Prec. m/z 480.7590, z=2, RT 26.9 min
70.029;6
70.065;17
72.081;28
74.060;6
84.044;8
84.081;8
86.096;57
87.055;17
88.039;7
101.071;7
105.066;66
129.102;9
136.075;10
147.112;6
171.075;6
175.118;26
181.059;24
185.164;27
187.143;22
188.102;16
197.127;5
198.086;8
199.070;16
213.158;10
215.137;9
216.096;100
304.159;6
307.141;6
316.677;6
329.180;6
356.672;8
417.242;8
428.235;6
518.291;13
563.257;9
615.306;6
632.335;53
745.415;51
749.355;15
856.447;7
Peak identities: 175.118 = y1; 304.159 = y2; 417.242 = y3; 518.291 = y4; 632.335 = y5; 745.415 = y6; 216.096 = b2; 329.180 = b3; 615.306 = y5-NH3; 856.447 = y7-NH3; 428.235 = y7-H2O^2; 198.086 = b2-H2O; 199.070 = b2-NH3; 188.102 = a2; 187.143 = TL-CO internal; 197.127 = TL-H2O internal; 215.137 = TL internal; 74.060 = imm. T; 84.044 = imm. E-H2O; 86.096 = imm. L/I; 87.055 = imm. N; 101.071 = imm. Q
Candidate peptides:
- SQINTLER, 0.99
PTMs: none | Molecular formula: C39H69N13O15 | Cleavages seen: 6 of 7 | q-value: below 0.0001 | Species: Sparus aurata | Measured neutral mass: 959.503 Da | Order not fixed by the main ion series: S1-Q2

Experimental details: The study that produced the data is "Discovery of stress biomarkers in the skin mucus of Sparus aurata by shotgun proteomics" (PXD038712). Sampled organism(s): Sparus aurata. Sample details: material: skin mucus; treatment: repeated net-handling. Peptides were produced with trypsin as the protease. The mass spectrometer was Q Exactive.